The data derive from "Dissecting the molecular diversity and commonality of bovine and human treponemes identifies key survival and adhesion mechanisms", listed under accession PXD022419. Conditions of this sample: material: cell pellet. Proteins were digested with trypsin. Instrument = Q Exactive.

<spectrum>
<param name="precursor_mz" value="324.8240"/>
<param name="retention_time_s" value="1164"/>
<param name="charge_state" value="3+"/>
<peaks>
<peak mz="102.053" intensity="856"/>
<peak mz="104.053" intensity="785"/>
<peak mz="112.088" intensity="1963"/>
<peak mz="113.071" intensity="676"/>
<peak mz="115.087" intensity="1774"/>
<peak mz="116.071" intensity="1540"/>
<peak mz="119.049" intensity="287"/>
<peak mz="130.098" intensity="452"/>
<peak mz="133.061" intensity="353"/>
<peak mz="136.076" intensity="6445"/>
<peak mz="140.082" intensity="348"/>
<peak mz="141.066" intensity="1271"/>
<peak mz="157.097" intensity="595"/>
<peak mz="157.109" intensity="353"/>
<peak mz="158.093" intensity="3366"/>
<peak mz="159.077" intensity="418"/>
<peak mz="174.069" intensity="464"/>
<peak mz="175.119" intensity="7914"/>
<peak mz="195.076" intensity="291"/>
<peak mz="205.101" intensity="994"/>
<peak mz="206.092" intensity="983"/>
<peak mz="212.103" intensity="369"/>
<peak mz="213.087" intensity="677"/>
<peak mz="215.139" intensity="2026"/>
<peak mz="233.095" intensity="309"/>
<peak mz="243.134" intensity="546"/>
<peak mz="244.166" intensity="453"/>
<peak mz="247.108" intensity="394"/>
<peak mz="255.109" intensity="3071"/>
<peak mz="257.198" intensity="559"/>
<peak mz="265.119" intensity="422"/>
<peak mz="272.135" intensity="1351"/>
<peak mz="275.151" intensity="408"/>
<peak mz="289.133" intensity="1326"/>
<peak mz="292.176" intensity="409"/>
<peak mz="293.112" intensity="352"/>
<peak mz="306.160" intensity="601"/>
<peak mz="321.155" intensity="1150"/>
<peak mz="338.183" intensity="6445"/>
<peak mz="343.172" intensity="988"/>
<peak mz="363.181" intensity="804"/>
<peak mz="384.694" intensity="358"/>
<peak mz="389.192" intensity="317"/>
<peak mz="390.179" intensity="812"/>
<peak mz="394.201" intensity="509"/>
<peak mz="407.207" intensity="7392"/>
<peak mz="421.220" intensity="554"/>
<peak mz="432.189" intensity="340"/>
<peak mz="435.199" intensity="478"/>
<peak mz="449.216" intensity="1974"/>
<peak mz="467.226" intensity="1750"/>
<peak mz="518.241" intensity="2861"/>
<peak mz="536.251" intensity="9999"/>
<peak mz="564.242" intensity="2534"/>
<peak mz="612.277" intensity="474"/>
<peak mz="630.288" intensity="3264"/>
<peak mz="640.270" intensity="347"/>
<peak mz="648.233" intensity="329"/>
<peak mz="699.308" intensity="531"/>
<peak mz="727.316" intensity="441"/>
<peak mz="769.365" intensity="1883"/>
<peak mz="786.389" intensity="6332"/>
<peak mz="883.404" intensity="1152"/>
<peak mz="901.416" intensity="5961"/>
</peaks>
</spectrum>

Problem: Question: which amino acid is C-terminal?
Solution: The residue is arginine (R).

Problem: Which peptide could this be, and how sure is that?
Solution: ADRYEYR
P(correct): 99%

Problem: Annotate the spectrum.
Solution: 175.119: y1 | 136.076: immonium Y | 338.183: y2 | 786.389: y5 | 901.416: y6 | 158.093: y1-NH3 | 630.288: y4 | 564.242: int(DRYE) | 449.216: y3-H2O | 112.088: immonium R-NH3 | 769.365: y5-NH3 | 467.226: y3 | 272.135: int(DR) | 883.404: y6-H2O | 321.155: y2-NH3 | 343.172: b3 | 435.199: int(DRY) | 612.277: y4-H2O | 265.119: int(YE-CO) | 159.077: a2 | 384.694: y5-H2O^2 | 157.109: y1-H2O | 293.112: int(YE)